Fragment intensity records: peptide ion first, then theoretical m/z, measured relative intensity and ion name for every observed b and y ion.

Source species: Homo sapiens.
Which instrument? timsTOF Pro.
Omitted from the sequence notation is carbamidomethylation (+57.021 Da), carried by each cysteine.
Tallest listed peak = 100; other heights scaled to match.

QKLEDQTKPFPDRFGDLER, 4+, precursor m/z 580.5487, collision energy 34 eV
417.246 61 y3
446.735 96 y7++
552.775 54 y9++
589.294 35 y5
626.309 100 y10++
674.836 99 y11++
736.362 23 y6
738.883 71 y12++
789.407 59 y13++
843.421 61 b7
892.464 40 y7

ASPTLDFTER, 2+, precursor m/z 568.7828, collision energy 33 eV
552.278 75 y4
667.305 100 y5
780.389 53 y6
881.436 54 y7
978.489 46 y8

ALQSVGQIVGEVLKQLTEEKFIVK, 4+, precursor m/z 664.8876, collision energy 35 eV
382.239 19 y6++
506.334 69 y4
634.429 51 y5
684.367 46 b7
787.979 63 y13++
881.011 71 y15++
883.015 100 b17++
930.546 76 y16++
987.088 80 y17++
993.562 38 y8
1079.628 49 y19++
1106.646 45 y9
1234.704 50 y10

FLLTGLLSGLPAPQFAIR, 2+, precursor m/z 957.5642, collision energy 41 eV
261.160 53 b2
374.244 39 b3
475.292 27 b4
506.309 45 y4
532.313 22 b5
645.397 46 b6
731.420 35 y6
758.481 50 b7
845.513 44 b8
899.510 100 y8
902.535 33 b9
1012.594 27 y9
1015.619 19 b10
1069.615 63 y10
1156.647 26 y11
1183.708 40 b12
1280.761 13 b13
1382.815 17 y13

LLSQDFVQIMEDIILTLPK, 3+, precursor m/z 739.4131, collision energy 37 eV
458.297 82 y4
557.293 78 b5
571.381 86 y5
684.465 100 y6
704.361 77 b6
797.549 88 y7
803.430 58 b7
912.576 69 y8
931.488 46 b8
1041.619 34 y9
1044.572 32 b9
1172.660 83 y10

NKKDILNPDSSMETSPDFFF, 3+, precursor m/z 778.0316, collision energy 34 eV
313.155 98 y2
371.240 34 b3
413.743 100 b7++
486.267 30 b4
599.351 6 b5
672.303 53 y5
672.335 54 b12++
712.435 46 b6
736.856 32 b13++
759.335 28 y6
787.380 54 b14++
826.478 66 b7
830.896 56 b15++
923.531 30 b8
936.936 56 b17++
1010.470 67 b18++
1084.004 46 b19++
1125.590 30 b10

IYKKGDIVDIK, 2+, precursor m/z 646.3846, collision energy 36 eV
260.197 61 y2
375.224 70 y3
405.250 59 b3
533.345 55 b4
587.376 57 y5
590.366 45 b5
702.403 45 y6
705.393 26 b6
759.425 52 y7
818.477 61 b7
887.520 100 y8
917.545 54 b8
1015.615 42 y9
1032.572 81 b9
1145.656 47 b10

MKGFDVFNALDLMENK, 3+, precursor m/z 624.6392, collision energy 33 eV
390.198 56 y3
521.239 24 y4
579.260 31 b5
634.323 42 y5
678.328 41 b6
749.350 100 y6
825.396 44 b7
862.434 36 y7
933.471 44 y8
939.439 39 b8
1010.476 11 b9
1123.560 13 b10

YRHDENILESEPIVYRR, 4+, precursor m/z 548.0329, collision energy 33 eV
320.172 72 b2
402.248 19 y6++
408.175 87 b6++
457.231 61 b3
494.283 56 y3
510.285 37 y8++
572.258 54 b4
574.807 100 y9++
631.349 87 y10++
693.818 54 b11++
701.300 50 b5
803.489 43 y6
809.433 49 y13++
815.343 26 b6
928.427 7 b7

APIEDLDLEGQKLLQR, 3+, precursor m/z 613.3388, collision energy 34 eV
303.178 93 y2
416.262 100 y3
486.285 64 y8++
526.251 72 b5
529.346 92 y4
600.341 66 y10++
655.335 7 b12++
656.883 80 y11++
657.441 57 y5
754.362 43 b7
768.419 53 b14++
778.918 82 y13++
785.499 70 y6
835.460 61 y14++
842.521 52 y7
883.986 45 y15++
971.563 47 y8
1084.647 45 y9
1199.674 27 y10

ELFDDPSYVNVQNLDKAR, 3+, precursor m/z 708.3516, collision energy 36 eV
374.251 46 y3
529.291 38 y9++
602.362 23 y5
703.873 65 y12++
716.405 31 y6
752.399 60 y13++
804.341 34 b7
809.913 69 y14++
844.464 46 y7
867.426 38 y15++
940.961 100 y16++
943.532 50 y8
1057.575 42 y9
1066.473 28 b9
1156.643 40 y10

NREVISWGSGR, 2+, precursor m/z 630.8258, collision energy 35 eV
499.262 74 b4
649.305 100 y6
699.378 57 b6
762.389 44 y7
942.479 70 b8
990.500 38 y9
1086.533 84 b10

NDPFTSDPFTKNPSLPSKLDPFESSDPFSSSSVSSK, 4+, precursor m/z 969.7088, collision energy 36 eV
506.751 72 y10++
768.373 50 y8
777.305 92 b7
1012.495 42 y10
1101.539 39 b20++
1127.521 89 y11
1256.608 58 y24++
1432.667 100 b26++

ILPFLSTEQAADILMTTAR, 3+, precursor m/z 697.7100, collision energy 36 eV
227.175 55 b2
324.228 56 b3
403.234 95 y7++
448.251 18 y4
471.297 34 b4
579.292 93 y5
584.381 30 b5
671.413 29 b6
692.376 94 y6
805.460 65 y7
901.503 34 b8
920.487 100 y8
932.977 41 y17++
989.519 44 y18++
991.524 41 y9
1029.562 27 b9
1062.561 37 y10
1100.599 19 b10
1190.620 20 y11
1507.742 23 y14